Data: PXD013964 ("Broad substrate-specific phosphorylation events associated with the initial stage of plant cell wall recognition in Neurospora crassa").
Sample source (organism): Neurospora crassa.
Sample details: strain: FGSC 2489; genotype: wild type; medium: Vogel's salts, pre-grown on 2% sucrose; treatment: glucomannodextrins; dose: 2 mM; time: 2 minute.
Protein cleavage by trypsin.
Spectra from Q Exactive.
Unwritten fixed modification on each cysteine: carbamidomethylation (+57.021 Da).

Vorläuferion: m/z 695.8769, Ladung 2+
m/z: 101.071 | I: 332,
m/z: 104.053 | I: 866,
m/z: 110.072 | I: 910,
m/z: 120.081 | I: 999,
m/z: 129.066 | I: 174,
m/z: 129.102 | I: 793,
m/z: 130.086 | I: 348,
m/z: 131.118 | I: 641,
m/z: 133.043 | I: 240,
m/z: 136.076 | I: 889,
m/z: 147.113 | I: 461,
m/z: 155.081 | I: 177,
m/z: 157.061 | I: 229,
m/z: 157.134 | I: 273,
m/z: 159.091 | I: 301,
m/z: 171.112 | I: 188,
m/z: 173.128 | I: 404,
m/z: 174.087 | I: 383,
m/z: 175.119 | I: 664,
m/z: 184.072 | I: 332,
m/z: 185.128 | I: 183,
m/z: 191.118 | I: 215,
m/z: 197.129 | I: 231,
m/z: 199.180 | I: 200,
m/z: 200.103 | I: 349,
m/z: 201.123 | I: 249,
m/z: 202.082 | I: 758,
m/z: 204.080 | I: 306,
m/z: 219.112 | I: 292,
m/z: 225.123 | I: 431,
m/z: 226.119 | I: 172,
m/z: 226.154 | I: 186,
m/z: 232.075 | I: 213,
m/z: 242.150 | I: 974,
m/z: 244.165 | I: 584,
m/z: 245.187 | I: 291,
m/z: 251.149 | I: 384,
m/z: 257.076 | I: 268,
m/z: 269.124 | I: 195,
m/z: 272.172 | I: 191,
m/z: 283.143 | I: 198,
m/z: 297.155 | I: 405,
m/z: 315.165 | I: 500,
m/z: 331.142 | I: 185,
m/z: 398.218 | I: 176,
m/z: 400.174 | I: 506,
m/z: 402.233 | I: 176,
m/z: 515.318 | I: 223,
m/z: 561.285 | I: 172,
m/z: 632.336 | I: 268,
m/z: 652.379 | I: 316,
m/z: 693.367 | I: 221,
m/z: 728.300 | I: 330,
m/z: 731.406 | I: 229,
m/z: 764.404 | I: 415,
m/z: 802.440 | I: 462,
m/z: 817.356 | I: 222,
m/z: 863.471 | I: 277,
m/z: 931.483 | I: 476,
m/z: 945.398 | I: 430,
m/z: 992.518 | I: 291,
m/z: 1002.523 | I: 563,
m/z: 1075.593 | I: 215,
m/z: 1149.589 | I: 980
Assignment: LQFAEAVQEVTR
Assignment confidence: fairly confident, 90%
Modified residues: none; Calculated monoisotopic mass: 1389.7252 Da; Error: +10.1 ppm; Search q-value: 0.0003; Species: Neurospora crassa; Neutral mass: 1389.739 Da; Residues whose order the peaks leave open: L1-Q2, Q8-T11
Fragment matches:
m/z: 101.071 | I: 332 [immonium Q],
m/z: 104.053 | I: 866 [unassigned],
m/z: 110.072 | I: 910 [unassigned],
m/z: 120.081 | I: 999 [immonium F],
m/z: 129.066 | I: 174 [unassigned],
m/z: 129.102 | I: 793 [unassigned],
m/z: 130.086 | I: 348 [unassigned],
m/z: 131.118 | I: 641 [unassigned],
m/z: 133.043 | I: 240 [unassigned],
m/z: 136.076 | I: 889 [unassigned],
m/z: 147.113 | I: 461 [unassigned],
m/z: 155.081 | I: 177 [unassigned],
m/z: 157.061 | I: 229 [unassigned],
m/z: 157.134 | I: 273 [unassigned],
m/z: 159.091 | I: 301 [unassigned],
m/z: 171.112 | I: 188 [unassigned],
m/z: 173.128 | I: 404 [unassigned],
m/z: 174.087 | I: 383 [unassigned],
m/z: 175.119 | I: 664 [y1],
m/z: 184.072 | I: 332 [unassigned],
m/z: 185.128 | I: 183 [unassigned],
m/z: 191.118 | I: 215 [unassigned],
m/z: 197.129 | I: 231 [unassigned],
m/z: 199.180 | I: 200 [unassigned],
m/z: 200.103 | I: 349 [unassigned],
m/z: 201.123 | I: 249 [unassigned],
m/z: 202.082 | I: 758 [unassigned],
m/z: 204.080 | I: 306 [unassigned],
m/z: 219.112 | I: 292 [unassigned],
m/z: 225.123 | I: 431 [b2-17],
m/z: 226.119 | I: 172 [unassigned],
m/z: 226.154 | I: 186 [unassigned],
m/z: 232.075 | I: 213 [unassigned],
m/z: 242.150 | I: 974 [b2],
m/z: 244.165 | I: 584 [unassigned],
m/z: 245.187 | I: 291 [unassigned],
m/z: 251.149 | I: 384 [unassigned],
m/z: 257.076 | I: 268 [unassigned],
m/z: 269.124 | I: 195 [unassigned],
m/z: 272.172 | I: 191 [unassigned],
m/z: 283.143 | I: 198 [unassigned],
m/z: 297.155 | I: 405 [unassigned],
m/z: 315.165 | I: 500 [unassigned],
m/z: 331.142 | I: 185 [unassigned],
m/z: 398.218 | I: 176 [unassigned],
m/z: 400.174 | I: 506 [unassigned],
m/z: 402.233 | I: 176 [unassigned],
m/z: 515.318 | I: 223 [unassigned],
m/z: 561.285 | I: 172 [unassigned],
m/z: 632.336 | I: 268 [y5],
m/z: 652.379 | I: 316 [unassigned],
m/z: 693.367 | I: 221 [unassigned],
m/z: 728.300 | I: 330 [unassigned],
m/z: 731.406 | I: 229 [y6],
m/z: 764.404 | I: 415 [unassigned],
m/z: 802.440 | I: 462 [y7],
m/z: 817.356 | I: 222 [unassigned],
m/z: 863.471 | I: 277 [unassigned],
m/z: 931.483 | I: 476 [y8],
m/z: 945.398 | I: 430 [unassigned],
m/z: 992.518 | I: 291 [unassigned],
m/z: 1002.523 | I: 563 [y9],
m/z: 1075.593 | I: 215 [unassigned],
m/z: 1149.589 | I: 980 [y10]